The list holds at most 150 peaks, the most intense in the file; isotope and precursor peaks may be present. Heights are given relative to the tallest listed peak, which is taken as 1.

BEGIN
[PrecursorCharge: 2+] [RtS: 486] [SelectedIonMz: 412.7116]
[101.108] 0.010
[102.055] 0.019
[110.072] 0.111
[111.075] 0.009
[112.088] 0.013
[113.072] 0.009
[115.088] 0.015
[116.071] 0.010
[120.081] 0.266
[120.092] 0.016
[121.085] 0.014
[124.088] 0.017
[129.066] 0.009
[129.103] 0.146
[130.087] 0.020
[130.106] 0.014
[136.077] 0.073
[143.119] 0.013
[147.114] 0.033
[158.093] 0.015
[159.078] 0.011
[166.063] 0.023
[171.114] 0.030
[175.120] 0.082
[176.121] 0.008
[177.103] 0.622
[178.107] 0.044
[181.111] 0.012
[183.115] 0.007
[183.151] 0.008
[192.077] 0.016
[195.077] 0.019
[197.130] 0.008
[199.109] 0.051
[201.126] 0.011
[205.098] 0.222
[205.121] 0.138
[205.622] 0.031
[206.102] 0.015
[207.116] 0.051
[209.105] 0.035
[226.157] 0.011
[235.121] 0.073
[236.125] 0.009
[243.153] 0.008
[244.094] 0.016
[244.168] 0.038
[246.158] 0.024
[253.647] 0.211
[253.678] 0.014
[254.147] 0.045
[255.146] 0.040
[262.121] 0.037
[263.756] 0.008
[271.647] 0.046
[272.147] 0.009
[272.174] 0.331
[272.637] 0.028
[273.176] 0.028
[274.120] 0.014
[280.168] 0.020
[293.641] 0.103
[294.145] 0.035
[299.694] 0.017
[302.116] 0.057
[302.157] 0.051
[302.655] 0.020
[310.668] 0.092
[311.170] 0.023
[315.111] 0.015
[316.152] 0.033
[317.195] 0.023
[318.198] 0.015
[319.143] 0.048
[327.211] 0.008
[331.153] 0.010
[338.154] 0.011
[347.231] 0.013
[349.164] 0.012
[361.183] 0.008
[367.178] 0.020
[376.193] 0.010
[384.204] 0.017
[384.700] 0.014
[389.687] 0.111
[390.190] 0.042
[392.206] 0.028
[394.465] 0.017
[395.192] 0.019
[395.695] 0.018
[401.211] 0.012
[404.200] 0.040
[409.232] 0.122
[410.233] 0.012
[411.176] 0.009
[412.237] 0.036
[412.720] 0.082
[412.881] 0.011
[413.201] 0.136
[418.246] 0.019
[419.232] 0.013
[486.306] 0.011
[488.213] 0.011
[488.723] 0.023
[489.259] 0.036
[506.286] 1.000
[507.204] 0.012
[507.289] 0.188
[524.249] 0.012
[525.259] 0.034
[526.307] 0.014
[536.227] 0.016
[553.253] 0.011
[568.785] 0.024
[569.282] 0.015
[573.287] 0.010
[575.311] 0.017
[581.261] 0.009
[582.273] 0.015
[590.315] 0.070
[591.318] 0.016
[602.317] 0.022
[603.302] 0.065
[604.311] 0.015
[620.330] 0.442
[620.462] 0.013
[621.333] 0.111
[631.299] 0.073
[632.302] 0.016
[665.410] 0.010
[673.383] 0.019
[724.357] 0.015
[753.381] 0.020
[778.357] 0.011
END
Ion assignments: y1 +R (175.12), y2 +P (272.17), y3 +H (409.23), y4 +P (506.29), y4++ (253.65), y5 +N (620.33), y5++ (310.67), y6++ +F (384.20), b2 +GF (205.10), b3 +N (319.14), b5 +PH (553.25), y1-NH3 (158.09), y2-NH3 (255.15), y3-NH3 (392.21), y4-NH3 (489.26), y5-NH3 (603.30), y5-NH3++ (302.16), b3-NH3 (302.12), b5-NH3 (536.23), a2 (177.10), a5 (525.26), precursor-NH3++ (404.20), internal PH (235.12), internal FN (262.12), internal NPH (349.16), H immonium (110.07), R-NH3 immonium (112.09), F immonium (120.08), H immonium iso1 (111.08), F immonium iso1 (121.09), y1 iso1 (176.12), a2 iso1 (178.11), b2 iso1 (206.10), internal PH iso1 (236.13), y4++ iso1 (254.15), y2 iso1 (273.18), y5++ iso1 (311.17), y3 iso1 (410.23), y4 iso1 (507.29), y5-NH3 iso1 (604.31), y5 iso1 (621.33)
Proposed peptide: GFNPHPR [90%]
Modifications: none
Formula: C37H53N13O9
Monoisotopic mass: 823.4089 Da
Mass error: -0.3 ppm
Order taken from the database: none

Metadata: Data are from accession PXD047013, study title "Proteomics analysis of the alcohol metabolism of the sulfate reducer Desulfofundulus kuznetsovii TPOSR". The sample was obtained from Desulfofundulus sp. TPOSR. Conditions of this sample: strain: TPOSR (DSM 110707); genome: GCF_011393055.1; material: cells; treatment: methanol (20 mM) as electron donor; time: mid-exponential phase. The sample was digested using trypsin. Acquired on Orbitrap Exploris 480 with HCD.